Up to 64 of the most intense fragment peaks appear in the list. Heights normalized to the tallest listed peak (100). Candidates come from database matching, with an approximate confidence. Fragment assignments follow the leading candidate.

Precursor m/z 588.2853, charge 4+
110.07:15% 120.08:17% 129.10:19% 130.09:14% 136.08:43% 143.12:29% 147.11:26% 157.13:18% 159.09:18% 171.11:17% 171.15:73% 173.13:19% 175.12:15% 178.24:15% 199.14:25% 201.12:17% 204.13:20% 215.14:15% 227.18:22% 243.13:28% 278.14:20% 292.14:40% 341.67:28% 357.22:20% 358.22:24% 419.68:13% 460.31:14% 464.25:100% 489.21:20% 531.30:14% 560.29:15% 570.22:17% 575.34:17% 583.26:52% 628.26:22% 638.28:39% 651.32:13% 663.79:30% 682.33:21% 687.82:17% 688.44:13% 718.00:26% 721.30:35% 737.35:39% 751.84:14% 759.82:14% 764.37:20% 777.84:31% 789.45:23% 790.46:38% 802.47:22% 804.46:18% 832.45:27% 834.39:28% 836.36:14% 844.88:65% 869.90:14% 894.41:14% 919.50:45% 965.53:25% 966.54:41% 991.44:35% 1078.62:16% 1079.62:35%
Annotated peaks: y1 = 147.11; y2 = 204.13; y4 = 464.25; y11^2 = 628.26; y12^2 = 663.79; y13^2 = 721.30; y14^2 = 777.84; y15^2 = 834.39; y16^2 = 869.90; y18^2 = 991.44; b2 = 199.14; y1-H2O = 129.10; y1-NH3 = 130.09; a2 = 171.15; immonium Y = 136.08
Candidate sequences:
1. VVAVNEALLDAPQDINADPYGK with a calcium ion in place of two protons (+37.947 Da) (unlocalised)	0.90
Protein: Glycine cleavage system H protein (gcvH_2, A0AAC9MVX4)

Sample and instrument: Species of origin: Moorella thermoacetica ATCC 39073. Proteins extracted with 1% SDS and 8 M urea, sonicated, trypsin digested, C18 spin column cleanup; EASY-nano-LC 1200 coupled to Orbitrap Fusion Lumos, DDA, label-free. Conditions of this sample: strain: ATCC 39073. The proteins underwent trypsin digestion. Fragmentation by HCD; spectra measured on Orbitrap Fusion Lumos.